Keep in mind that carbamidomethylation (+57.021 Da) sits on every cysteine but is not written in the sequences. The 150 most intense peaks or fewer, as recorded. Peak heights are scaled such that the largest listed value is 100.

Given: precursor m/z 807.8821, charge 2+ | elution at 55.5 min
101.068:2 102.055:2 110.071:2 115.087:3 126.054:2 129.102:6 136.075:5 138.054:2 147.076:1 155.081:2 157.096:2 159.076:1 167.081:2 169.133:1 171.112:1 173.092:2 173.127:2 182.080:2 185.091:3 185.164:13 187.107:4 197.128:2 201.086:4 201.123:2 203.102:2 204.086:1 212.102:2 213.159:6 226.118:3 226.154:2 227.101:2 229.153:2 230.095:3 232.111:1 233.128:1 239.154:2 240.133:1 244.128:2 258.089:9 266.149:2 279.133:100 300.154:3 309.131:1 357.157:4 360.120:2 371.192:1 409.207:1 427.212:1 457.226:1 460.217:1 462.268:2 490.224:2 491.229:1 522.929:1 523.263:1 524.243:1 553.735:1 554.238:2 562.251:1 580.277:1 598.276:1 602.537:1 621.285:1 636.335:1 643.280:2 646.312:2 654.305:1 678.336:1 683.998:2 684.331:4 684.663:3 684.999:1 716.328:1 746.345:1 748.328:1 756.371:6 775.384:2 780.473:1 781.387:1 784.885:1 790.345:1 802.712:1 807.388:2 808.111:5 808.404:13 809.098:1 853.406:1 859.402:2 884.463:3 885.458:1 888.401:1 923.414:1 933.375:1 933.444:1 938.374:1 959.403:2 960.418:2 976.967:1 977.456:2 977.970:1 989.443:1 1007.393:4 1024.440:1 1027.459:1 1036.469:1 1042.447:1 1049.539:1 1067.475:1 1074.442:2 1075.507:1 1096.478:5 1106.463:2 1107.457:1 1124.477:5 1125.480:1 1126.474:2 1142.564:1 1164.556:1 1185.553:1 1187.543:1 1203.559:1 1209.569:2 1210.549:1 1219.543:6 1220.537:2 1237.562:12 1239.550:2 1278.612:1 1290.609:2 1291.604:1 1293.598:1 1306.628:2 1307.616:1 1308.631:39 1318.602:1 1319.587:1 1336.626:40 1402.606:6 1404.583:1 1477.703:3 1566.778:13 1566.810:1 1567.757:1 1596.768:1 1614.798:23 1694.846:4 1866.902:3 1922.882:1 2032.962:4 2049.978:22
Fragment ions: y1 +Y = 182.080, y2 +P = 279.133, y8 = 1024.440, y12 = 1402.606, b2 +IV = 213.159, b11 = 1237.562, b12 +V = 1336.626, y5-NH3 = 562.251, b11-H2O = 1219.543, a2 = 185.164, a11 = 1209.569, a12 = 1308.631, int(VG-CO) = 129.102, int(VG) = 157.096, int(VP-CO) = 169.133, int(SV) = 187.107, int(VP) = 197.128, immonium E = 102.055, immonium Y = 136.075, b11-H2O isotope = 1220.537
ID: IVGGYTCRENSVPY, probability 90%
Mods: only the fixed ones
Theoretical neutral mass: 1613.7508 Da
Matched intensity: 46%
Cleavages seen: 5 of 13
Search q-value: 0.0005

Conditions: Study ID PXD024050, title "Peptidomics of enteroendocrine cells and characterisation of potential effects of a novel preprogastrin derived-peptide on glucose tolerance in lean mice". Material from Mus musculus was analysed. FACS-sorted cells or tissue homogenised in 6 M guanidine HCl, 80% acetonitrile precipitation, HLB µElution SPE, reduction and alkylation; nano-flow LC-MS/MS on Q Exactive Plus, data-dependent acquisition, PEAKS identification. The peptides were measured without protease digestion.